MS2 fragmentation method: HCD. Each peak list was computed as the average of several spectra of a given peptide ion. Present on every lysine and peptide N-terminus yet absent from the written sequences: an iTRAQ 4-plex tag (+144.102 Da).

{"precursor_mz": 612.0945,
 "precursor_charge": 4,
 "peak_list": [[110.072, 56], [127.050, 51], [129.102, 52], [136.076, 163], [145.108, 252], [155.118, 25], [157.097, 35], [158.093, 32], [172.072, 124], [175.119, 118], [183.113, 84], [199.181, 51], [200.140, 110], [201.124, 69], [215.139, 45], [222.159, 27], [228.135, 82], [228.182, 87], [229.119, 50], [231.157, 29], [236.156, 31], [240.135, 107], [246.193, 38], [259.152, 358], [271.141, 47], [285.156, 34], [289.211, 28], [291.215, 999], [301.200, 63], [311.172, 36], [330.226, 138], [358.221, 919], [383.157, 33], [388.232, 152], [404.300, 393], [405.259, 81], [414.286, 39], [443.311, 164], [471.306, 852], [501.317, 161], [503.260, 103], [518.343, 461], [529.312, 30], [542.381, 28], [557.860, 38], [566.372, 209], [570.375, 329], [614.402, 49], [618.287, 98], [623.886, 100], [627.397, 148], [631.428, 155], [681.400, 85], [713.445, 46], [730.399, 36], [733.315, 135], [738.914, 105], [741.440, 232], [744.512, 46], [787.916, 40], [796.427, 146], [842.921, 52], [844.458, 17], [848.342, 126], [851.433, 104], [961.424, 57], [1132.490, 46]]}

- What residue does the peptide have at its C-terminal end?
  Lysine, symbol K.

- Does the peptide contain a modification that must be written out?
  No modifications to list.

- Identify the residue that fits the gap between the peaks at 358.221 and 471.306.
  The distance between the peaks is 113.085, which fits the residue mass of leucine or isoleucine (L/I), 113.084.

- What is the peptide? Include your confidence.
  NVIVGNLDDDDKDILNLK [very high]

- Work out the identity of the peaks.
  VG-CO internal (129.102), whole tag (145.108), VG internal (157.097), GN internal (172.072), NL-CO internal (200.140), LD-CO internal (201.124), NL internal (228.135), LD internal (229.119), a1 (231.157), b1 (259.152), VGN internal (271.141), GNL internal (285.156), y1 (291.215), a2 (330.226), b2 (358.221), DK internal (388.232), y2 (404.300), a3 (443.311), b3 (471.306), y3-NH3 (501.317), DDK internal (503.260), y3 (518.343), a4 (542.381), y7-NH3++ (557.860), y7++ (566.372), b4 (570.375), y4-NH3 (614.402), DDDK internal (618.287), y8++ (623.886), b5 (627.397), y4 (631.428), y9++ (681.400), a6 (713.445), y10-NH3++ (730.399), y10++ (738.914), b6 (741.440), y5 (744.512), y11-NH3++ (787.916), y11++ (796.427), b13-NH3++ (842.921), y12-NH3++ (844.458), b13++ (851.433)

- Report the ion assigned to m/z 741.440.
  The signal at m/z 741.440 is annotated b6: the first 6 residues (NVIVGN), charge 1+.

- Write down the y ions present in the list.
  y1, y2, y3, y4, y5, y7, y8, y9, y10 and y11.